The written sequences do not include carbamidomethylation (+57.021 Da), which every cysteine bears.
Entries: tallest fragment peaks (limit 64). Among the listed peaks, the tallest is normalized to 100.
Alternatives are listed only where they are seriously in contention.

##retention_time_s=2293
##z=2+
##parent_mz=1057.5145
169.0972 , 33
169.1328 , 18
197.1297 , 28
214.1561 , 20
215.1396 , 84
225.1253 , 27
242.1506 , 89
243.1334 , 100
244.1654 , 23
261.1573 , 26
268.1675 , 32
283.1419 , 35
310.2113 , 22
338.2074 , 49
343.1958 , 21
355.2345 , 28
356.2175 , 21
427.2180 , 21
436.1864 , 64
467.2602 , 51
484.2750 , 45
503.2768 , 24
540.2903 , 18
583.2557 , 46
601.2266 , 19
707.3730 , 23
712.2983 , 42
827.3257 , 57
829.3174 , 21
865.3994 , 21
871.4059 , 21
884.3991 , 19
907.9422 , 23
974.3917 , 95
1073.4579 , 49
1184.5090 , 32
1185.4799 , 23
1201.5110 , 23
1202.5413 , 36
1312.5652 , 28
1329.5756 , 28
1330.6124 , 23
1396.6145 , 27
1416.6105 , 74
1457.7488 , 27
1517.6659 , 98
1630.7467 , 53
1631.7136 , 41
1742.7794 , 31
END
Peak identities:
y3 +CEK	436.1864
y4 +F	583.2557
y5 +E	712.2983
y6 +D	827.3257
y7 +F	974.3917
y8 +V	1073.4579
y9 +Q	1201.5110
y10 +Q	1329.5756
y11 +S	1416.6105
y12 +T	1517.6659
y13 +L	1630.7467
b2 +EL	243.1334
b3 +I	356.2175
b4 +Q	484.2750
y9-NH3	1184.5090
y10-NH3	1312.5652
b2-H2O	225.1253
b3-H2O	338.2074
a2	215.1396
IQ-CO internal	214.1561
IQ internal	242.1506
QLT internal	343.1958
LIQ internal	355.2345
Putative IDs: {"ELIQLTSQQVFDEFCEK": 0.99}
PTMs: only the fixed ones | Chemical formula: C93H144N22O32S | Theoretical neutral mass: 2113.0038 Da | Precursor error: +5.0 ppm | Cleavages seen: 13 of 16 | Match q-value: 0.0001 | Measured neutral mass: 2113.014 Da | Order taken from the database: E1-L2, C15-K17

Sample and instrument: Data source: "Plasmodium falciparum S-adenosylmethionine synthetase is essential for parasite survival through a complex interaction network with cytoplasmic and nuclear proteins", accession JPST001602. Conditions of this sample: organism: Plasmodium falciparum; strain: NF54; extract: streptavidin pull-down of biotinylated proteins; method: nanoLC-MS/MS Orbitrap Exploris 480 DDA positive mode. Protease for the digest: trypsin. Fragmented using HCD.